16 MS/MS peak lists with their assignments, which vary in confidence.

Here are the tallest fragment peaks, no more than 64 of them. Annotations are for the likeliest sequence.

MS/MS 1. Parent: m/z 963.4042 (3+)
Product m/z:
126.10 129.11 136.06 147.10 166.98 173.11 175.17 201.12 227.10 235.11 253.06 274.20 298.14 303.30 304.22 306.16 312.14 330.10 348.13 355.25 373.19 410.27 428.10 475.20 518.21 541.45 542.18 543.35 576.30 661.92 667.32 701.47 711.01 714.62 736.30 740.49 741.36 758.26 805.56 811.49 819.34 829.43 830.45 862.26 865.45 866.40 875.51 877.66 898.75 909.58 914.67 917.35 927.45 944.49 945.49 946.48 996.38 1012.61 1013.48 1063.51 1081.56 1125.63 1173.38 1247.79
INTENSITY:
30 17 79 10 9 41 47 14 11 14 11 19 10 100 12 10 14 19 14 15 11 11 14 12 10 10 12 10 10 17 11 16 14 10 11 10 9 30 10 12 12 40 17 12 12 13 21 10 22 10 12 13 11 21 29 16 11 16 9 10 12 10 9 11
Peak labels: nothing assigned
Interpretation: none found

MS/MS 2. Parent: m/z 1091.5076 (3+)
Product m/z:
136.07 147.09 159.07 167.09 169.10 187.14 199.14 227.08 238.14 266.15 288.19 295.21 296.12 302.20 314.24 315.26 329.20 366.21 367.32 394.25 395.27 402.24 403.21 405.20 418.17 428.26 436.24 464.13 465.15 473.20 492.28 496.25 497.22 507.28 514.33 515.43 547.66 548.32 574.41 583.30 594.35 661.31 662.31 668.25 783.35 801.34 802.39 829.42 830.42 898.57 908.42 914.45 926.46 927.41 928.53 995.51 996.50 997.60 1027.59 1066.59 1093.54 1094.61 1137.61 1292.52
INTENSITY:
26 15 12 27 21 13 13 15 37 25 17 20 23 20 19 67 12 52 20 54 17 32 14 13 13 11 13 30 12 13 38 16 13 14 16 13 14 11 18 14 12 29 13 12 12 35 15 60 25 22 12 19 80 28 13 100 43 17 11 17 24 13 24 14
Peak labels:
147.09: y1
315.26: y3
402.24: y4
473.20: y5
574.41: y6
661.31: y7
829.42: y9
996.50: y10
1093.54: y11
296.12: b3
492.28: b5
1292.52: b13
898.57: y10-H3PO4
995.51: y11-H3PO4
1066.59: y12-H3PO4
1137.61: y13-H3PO4
295.21: b4-H3PO4
394.25: b5-H3PO4
395.27: b5-H3PO4 iso1
662.31: y7 iso1
830.42: y9 iso1
997.60: y10 iso1
1094.61: y11 iso1
Interpretation: GAS[Phospho]PVPESSLTADLLSVDAFAAPS[Phospho]PASTASPAK - 40%; else GASPVPESSLT[Phospho]ADLLSVDAFAAPS[Phospho]PASTASPAK - 15%; else GASPVPESS[Phospho]LTADLLSVDAFAAPS[Phospho]PASTASPAK - 15%; else GASPVPES[Phospho]SLTADLLSVDAFAAPS[Phospho]PASTASPAK - 15%; else other - 15%
Positional isomers that this scan does not fully resolve.
Species: Mus musculus

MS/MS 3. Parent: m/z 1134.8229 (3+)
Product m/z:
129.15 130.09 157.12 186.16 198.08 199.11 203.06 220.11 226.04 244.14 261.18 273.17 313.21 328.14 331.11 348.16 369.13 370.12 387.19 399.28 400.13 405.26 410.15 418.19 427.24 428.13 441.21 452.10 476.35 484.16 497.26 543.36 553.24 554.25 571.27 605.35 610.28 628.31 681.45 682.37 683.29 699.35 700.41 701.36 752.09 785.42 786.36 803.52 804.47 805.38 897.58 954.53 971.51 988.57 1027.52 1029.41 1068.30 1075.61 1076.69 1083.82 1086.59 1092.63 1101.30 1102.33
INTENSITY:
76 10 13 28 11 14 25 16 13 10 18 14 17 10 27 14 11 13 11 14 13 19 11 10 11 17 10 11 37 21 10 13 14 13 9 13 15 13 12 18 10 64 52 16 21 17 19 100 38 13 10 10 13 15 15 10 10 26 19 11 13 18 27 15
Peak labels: nothing assigned
Interpretation: not identified

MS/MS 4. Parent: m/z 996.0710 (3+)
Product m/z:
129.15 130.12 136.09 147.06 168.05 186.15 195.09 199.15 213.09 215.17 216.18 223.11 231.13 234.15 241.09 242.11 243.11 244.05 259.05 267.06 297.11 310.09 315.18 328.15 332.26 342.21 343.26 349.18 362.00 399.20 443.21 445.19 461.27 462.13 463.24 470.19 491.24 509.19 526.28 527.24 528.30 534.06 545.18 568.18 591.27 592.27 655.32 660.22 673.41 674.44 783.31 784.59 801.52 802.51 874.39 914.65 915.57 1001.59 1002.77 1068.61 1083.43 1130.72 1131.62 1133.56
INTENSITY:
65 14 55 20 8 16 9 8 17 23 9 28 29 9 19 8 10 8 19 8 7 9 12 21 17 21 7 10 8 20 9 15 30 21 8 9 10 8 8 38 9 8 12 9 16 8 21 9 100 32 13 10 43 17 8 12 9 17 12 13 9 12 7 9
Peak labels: nothing assigned
Interpretation: not identified

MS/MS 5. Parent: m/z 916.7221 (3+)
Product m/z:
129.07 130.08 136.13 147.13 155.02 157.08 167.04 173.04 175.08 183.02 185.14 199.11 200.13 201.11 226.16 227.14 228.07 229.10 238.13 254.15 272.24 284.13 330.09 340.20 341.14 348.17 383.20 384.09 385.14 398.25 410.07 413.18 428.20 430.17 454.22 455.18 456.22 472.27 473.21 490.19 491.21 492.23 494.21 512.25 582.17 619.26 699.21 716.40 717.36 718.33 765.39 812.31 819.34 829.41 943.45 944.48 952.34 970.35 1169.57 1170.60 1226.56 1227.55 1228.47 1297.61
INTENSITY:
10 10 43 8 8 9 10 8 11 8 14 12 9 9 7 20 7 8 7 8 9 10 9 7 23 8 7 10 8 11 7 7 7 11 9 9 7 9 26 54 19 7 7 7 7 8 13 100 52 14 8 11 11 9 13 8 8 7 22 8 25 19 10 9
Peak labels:
175.08: y1
490.19: y4
619.26: y5
716.40: y6
829.41: y7
943.45: y8
1169.57: y10
1226.56: y11
1297.61: y12
173.04: b2
430.17: b4
157.08: y1-H2O
473.21: y4-NH3
699.21: y6-NH3
155.02: b2-H2O
284.13: b3-H2O
413.18: b4-NH3
812.31: b8-H3PO4
970.35: b10-H3PO4
472.27: y4-H2O or y8++
491.21: y4 iso1
717.36: y6 iso1
944.48: y8 iso1
1170.60: y10 iso1
1227.55: y11 iso1
Interpretation: DGEQS[Phospho]PSEASPSAQAGPENIPEPMSR - 70%; else DGEQSPS[Phospho]EASPSAQAGPENIPEPMSR - 15%; else DGEQSPSEAS[Phospho]PSAQAGPENIPEPMSR - 10%
Positional isomers that this scan does not fully resolve.
Species: Mus musculus

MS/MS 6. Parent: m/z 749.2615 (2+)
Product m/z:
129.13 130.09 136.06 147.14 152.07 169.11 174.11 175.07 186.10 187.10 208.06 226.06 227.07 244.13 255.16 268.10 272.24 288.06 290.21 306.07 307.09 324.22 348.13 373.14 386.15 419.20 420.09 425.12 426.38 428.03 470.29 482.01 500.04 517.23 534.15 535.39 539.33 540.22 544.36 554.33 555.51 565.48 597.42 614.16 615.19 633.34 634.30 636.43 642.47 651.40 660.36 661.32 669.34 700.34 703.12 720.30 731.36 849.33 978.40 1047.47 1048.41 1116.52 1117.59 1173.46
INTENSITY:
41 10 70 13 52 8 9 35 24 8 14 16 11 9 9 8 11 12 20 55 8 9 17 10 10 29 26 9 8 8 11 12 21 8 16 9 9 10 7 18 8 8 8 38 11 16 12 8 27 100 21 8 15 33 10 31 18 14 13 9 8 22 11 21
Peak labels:
175.07: y1
290.21: y2
419.20: y3
534.15: y4
633.34: y5
720.30: y6
849.33: y7
425.12: y7++
978.40: y8
186.10: b2
540.22: b9++
517.23: y4-NH3
1047.47: y9-H3PO4
636.43: y11-H3PO4++
169.11: b2-NH3
255.16: b3-H3PO4
700.34: precursor-H3PO4++
Interpretation: KGS[Phospho]S[Phospho]EESVDEDR - 99%
Mass error: +1.0 ppm
Species: Mus musculus

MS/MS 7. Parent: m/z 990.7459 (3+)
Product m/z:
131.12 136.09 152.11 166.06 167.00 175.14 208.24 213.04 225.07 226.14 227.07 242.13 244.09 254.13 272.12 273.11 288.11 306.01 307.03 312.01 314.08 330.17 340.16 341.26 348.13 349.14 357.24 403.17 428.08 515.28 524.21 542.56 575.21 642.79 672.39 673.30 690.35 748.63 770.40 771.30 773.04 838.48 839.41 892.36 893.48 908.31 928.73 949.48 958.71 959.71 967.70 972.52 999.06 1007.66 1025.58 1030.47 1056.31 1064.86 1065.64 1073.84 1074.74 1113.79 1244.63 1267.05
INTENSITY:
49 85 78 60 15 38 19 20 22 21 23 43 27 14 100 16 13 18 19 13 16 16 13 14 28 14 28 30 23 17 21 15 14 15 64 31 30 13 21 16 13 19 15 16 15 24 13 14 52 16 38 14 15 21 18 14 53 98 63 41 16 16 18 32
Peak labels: nothing assigned
Interpretation: no reliable match

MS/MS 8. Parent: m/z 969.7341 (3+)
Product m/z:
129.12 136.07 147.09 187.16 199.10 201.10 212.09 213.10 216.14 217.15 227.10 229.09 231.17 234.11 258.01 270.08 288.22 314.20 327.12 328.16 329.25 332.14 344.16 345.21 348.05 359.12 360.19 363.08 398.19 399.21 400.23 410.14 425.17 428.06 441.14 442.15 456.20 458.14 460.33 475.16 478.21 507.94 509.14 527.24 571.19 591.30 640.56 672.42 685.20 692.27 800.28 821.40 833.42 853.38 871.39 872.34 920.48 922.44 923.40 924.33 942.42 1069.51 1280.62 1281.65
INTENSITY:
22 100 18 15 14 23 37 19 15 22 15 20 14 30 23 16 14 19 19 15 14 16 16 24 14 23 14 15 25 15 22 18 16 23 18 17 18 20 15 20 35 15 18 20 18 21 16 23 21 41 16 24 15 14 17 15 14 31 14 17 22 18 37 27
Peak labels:
147.09: y1
234.11: y2
363.08: y3
478.21: y4
591.30: y5
692.27: y6
821.40: y7
922.44: y8
1069.51: y9
1280.62: y11
258.01: b3
425.17: b4
216.14: y2-H2O
217.15: y2-NH3
345.21: y3-H2O
327.12: b4-H3PO4
398.19: b5-H3PO4
527.24: b6-H3PO4
685.20: b8-H3PO4
800.28: b9-H3PO4
942.42: b11-H3PO4
129.12: b2 or y1-H2O
923.40: y8 iso1
1281.65: y11 iso1
Interpretation: GAES[Phospho]AESADAAIMNNDPNFTETIDESK - 50%; else GAESAES[Phospho]ADAAIMNNDPNFTETIDESK - 50%
Positional isomers that this scan does not fully resolve.
Species: Mus musculus

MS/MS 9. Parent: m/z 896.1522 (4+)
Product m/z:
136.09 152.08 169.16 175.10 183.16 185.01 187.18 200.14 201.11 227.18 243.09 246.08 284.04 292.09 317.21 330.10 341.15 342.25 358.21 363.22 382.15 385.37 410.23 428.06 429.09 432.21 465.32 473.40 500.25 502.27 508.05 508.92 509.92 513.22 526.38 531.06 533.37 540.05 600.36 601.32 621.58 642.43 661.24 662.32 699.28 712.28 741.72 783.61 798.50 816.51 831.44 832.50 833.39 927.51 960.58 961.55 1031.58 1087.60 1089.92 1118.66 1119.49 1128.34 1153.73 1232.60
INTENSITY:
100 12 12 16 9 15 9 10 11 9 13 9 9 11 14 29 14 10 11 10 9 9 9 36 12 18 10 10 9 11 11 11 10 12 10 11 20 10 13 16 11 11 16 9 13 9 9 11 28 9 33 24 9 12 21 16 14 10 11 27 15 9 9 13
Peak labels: nothing assigned
Interpretation: no reliable match

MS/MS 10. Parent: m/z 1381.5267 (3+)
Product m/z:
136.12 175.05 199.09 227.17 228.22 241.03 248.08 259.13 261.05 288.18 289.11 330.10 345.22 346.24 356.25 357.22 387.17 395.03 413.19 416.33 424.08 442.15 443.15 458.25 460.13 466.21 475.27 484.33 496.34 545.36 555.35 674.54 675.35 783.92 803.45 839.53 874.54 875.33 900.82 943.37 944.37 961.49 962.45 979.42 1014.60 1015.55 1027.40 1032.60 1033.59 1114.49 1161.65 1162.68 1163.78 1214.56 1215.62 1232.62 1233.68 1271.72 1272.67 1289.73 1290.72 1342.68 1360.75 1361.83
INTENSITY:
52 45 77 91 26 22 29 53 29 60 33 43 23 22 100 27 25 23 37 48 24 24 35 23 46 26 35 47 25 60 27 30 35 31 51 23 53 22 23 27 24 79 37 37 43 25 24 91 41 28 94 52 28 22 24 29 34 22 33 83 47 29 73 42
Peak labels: nothing assigned
Interpretation: not identified

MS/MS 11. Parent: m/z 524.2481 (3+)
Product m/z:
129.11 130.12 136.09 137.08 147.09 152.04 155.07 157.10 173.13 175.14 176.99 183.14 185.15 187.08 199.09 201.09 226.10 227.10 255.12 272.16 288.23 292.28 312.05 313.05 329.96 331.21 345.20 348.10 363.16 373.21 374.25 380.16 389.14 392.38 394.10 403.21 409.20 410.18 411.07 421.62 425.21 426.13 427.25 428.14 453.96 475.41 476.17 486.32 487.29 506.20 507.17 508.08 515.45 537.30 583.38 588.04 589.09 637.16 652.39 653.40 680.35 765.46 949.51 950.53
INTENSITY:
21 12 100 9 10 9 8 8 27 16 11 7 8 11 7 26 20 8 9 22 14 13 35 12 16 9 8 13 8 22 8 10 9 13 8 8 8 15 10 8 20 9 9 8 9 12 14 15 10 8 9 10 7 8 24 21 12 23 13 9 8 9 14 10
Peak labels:
175.14: y1
272.16: y2
373.21: y3
187.08: y3++
486.32: y4
583.38: y5
292.28: y5++
201.09: b2
157.10: y1-H2O
255.12: y2-NH3
652.39: y6-H3PO4
765.46: y7-H3PO4
183.14: b2-H2O
409.20: b4-NH3
173.13: a2
Interpretation: LSPKS[Phospho]DIS[Phospho]PLTPR - 85%; else LS[Phospho]PKSDIS[Phospho]PLTPR - 10%
Positional isomers that this scan does not fully resolve.
Mass error: +1.3 ppm
Species: Mus musculus

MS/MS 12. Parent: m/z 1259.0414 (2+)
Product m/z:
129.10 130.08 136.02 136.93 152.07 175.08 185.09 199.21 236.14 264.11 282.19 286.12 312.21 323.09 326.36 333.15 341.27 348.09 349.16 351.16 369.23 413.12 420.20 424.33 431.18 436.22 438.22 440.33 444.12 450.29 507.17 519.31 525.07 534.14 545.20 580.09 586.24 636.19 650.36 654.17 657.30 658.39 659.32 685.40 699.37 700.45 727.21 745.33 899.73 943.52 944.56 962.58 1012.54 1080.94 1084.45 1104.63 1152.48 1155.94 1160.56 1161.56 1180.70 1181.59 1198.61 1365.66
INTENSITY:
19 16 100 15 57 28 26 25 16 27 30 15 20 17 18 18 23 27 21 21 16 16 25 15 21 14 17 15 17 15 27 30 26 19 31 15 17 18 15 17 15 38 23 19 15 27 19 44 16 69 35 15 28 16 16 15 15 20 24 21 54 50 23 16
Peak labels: nothing assigned
Interpretation: not identified

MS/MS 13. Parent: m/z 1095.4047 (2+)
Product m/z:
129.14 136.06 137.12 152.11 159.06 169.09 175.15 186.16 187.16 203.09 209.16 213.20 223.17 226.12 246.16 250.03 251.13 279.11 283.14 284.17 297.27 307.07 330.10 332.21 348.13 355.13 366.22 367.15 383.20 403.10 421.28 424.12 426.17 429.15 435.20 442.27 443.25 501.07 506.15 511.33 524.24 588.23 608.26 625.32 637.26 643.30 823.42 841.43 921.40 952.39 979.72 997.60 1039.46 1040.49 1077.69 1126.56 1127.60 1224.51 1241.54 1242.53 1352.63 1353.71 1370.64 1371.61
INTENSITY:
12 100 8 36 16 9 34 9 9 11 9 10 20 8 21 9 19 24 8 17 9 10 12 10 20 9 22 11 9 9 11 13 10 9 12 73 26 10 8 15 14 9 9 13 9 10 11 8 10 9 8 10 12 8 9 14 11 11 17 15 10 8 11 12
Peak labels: nothing assigned
Interpretation: no reliable match

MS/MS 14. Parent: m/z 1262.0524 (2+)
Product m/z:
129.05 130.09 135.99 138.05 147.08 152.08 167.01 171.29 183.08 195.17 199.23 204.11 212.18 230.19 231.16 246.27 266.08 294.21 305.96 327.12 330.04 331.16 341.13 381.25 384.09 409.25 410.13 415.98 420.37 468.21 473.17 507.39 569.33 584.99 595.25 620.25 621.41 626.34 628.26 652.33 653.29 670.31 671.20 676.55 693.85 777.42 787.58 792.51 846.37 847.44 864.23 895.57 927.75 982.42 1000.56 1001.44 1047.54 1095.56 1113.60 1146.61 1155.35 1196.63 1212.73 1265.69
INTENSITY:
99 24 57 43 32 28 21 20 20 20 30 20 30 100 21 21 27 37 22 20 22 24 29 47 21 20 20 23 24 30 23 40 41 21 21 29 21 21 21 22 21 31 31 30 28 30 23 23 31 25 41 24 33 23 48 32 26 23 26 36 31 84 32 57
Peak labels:
147.08: y1
294.21: y2
381.25: y3
468.21: y4
569.33: y5
670.31: y6
1000.56: y9
1196.63: y11
129.05: y1-H2O
652.33: y6-H2O
982.42: y9-H2O
1265.69: y12-H3PO4
777.42: b7-H3PO4
199.23: a2
1212.73: precursor-H3PO4++
1001.44: y9 iso1
Interpretation: EPT[Phospho]KPLESPTS[Phospho]PVSNETTSSFK - 40%; else EPTKPLES[Phospho]PTS[Phospho]PVSNETTSSFK - 35%; else EPTKPLES[Phospho]PT[Phospho]SPVSNETTSSFK - 5%; else EPT[Phospho]KPLESPT[Phospho]SPVSNETTSSFK - 5%
Positional isomers that this scan does not fully resolve.
Species: Mus musculus

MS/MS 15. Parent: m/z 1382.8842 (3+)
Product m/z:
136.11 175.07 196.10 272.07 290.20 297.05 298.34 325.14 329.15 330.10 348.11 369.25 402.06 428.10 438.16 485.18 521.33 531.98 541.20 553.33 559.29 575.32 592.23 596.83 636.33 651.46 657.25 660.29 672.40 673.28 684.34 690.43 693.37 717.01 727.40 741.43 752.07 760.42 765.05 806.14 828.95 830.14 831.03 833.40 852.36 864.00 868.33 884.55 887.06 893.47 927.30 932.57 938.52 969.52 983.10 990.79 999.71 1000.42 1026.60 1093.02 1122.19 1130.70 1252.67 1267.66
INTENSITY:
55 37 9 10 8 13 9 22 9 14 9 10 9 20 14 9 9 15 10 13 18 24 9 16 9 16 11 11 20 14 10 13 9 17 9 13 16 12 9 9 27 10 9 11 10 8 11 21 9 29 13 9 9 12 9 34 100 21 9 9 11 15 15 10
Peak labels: nothing assigned
Interpretation: no confident match

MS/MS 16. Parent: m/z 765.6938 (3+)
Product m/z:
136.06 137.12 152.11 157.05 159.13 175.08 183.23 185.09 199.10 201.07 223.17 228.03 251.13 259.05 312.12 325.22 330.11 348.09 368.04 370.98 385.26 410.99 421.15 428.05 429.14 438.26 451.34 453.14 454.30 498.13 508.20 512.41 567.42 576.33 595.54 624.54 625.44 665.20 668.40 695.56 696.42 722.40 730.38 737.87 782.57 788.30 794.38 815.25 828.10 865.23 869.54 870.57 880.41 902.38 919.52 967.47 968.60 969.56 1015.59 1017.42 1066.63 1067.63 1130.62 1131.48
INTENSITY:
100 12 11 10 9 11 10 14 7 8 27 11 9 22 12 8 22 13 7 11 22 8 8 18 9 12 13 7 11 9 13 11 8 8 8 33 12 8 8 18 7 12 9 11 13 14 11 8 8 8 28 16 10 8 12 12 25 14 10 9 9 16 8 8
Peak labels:
175.08: y1
385.26: y3
722.40: y6
880.41: y8
967.47: y9
1066.63: y10
251.13: b2
1017.42: b9
1130.62: b10
157.05: y1-H2O
454.30: y4-H3PO4
567.42: y5-H3PO4
624.54: y6-H3PO4
695.56: y7-H3PO4
782.57: y8-H3PO4
869.54: y9-H3PO4
968.60: y10-H3PO4
1067.63: y11-H3PO4
421.15: b4-H2O
508.20: b5-H2O
919.52: b9-H3PO4
223.17: a2
136.06: imm Y
625.44: y6-H3PO4 iso1
696.42: y7-H3PO4 iso1
870.57: y9-H3PO4 iso1
969.56: y10-H3PO4 iso1
Interpretation: SYSTSS[Phospho]PINIVVSSAGLS[Phospho]PIR - 40%; else SYSTS[Phospho]SPINIVVSSAGLS[Phospho]PIR - 20%; else SYS[Phospho]TSSPINIVVSSAGLS[Phospho]PIR - 20%; else SYST[Phospho]SSPINIVVSSAGLS[Phospho]PIR - 15%
Positional isomers that this scan does not fully resolve.
Species: Mus musculus

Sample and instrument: Derived from Mus musculus. Spectra were acquired on Orbitrap Fusion Lumos. Fragment masses are of low resolution, good to about 0.5 m/z.